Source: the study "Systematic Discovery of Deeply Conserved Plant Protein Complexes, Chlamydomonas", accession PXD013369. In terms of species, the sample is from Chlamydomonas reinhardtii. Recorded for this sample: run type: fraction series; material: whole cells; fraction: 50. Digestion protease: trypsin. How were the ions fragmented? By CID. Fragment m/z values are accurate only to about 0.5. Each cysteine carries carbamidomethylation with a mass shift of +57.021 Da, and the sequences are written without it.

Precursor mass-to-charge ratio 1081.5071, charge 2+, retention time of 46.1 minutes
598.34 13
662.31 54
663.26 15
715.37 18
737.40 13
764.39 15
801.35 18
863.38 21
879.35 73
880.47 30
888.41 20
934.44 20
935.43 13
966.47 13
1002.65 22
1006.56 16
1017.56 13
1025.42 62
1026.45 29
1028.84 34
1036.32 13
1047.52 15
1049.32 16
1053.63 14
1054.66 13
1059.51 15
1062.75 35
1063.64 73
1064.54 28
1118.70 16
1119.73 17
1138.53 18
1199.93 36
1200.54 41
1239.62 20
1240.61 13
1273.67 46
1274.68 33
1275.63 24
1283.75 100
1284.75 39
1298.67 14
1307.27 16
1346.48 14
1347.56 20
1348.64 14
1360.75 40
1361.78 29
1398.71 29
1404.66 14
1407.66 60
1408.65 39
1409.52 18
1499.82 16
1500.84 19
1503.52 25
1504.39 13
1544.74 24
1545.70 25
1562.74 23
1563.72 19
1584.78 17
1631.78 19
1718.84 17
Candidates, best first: {"KGNYDADDPIWENISPEAK": "90%"}
Modified residues: none | Molecular formula: C95H140N24O34 | Calculated mass: 2160.9964 Da | Matched intensity: 22% | Cleavages seen: 7 of 18 | Source protein: Protein kinase domain-containing protein (CHLRE_10g457700v5, A0A2K3DBM5)
Annotated peaks: {"b7": 764.39, "b8": 879.35, "b8 M+1": 880.47, "y18++": 1017.56, "y11": 1283.75, "y11 M+1": 1284.75, "y12": 1398.71, "b12": 1404.66, "y14": 1584.78, "b14": 1631.78, "b15": 1718.84}